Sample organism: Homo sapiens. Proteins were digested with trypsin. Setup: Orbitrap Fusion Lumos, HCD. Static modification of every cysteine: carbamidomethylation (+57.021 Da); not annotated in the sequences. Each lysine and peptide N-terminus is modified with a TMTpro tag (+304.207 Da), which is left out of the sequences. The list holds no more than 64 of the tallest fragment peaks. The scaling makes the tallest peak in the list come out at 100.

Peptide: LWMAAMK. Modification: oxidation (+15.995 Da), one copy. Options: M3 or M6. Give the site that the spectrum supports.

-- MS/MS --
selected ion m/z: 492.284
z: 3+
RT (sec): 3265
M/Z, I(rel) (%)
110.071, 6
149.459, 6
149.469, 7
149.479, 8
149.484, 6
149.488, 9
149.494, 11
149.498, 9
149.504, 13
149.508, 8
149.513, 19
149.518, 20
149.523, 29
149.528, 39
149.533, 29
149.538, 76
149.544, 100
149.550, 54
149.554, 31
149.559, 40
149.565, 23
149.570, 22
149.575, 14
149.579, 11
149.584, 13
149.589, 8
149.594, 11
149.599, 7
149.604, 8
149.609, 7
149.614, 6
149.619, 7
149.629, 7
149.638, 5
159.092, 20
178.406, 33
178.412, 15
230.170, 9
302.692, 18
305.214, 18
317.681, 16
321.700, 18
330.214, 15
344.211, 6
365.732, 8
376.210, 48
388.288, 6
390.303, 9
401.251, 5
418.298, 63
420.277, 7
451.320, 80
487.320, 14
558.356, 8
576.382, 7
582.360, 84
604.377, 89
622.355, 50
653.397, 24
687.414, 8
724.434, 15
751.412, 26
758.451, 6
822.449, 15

With the modification on M3 there is a fit to y2+ at 582.360, y3+ at 653.397 and b3+ at 751.412; with it on M6 there is not. M3 is the site: LWM[+15.9949]AAMK.

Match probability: 99%
Marked peaks:
* 451.320 = y1+
* 582.360 = y2+
* 653.397 = y3+
* 724.434 = y4+
* 418.298 = b1+
* 604.377 = b2+
* 751.412 = b3+
* 822.449 = b4+
* 687.414 = b3-CH4SO+
* 758.451 = b4-CH4SO+
* 390.303 = a1+
* 576.382 = a2+
* 159.092 = imm(W)
* 305.214 = whole tag